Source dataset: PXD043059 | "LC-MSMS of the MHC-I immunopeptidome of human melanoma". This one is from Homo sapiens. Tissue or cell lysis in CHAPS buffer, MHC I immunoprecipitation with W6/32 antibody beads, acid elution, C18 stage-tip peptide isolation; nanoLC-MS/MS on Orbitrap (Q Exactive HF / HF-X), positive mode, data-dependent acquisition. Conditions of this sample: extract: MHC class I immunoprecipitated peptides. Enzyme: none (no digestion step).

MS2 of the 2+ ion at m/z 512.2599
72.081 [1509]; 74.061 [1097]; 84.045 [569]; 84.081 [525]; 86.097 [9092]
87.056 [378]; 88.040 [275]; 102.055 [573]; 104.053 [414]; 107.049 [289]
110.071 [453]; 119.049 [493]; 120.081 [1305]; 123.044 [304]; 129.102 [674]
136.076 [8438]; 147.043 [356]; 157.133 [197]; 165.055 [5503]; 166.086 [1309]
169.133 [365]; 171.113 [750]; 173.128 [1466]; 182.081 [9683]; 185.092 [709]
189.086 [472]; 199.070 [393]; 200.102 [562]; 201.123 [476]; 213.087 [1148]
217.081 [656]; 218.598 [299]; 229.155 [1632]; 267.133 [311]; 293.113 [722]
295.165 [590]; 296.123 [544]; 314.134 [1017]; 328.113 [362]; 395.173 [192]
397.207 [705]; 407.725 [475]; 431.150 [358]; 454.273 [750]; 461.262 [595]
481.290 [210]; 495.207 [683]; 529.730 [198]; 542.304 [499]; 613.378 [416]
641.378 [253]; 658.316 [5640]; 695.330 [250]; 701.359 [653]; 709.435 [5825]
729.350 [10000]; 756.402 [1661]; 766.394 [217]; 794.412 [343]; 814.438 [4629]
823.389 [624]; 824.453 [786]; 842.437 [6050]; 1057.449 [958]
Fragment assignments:
y1	182.081
y2	295.165
y7	823.389
b2	201.123
b6	658.316
b7	729.350
b8	842.437
a2	173.128
a7	701.359
a8	814.438
imm(L/I)	86.097
imm(D)	88.040
imm(Y)	136.076
Suggested sequence: SLDRADALY (secure, 99%)
Mods: none | Molecular formula: C44H70N12O16 | Calculated mass: 1022.5033 Da | Precursor error: +1.9 ppm | Protein match: Nitric oxide-associated protein 1 (NOA1, Q8NC60) | Stretches of unproven order: S1-L2, D3-D6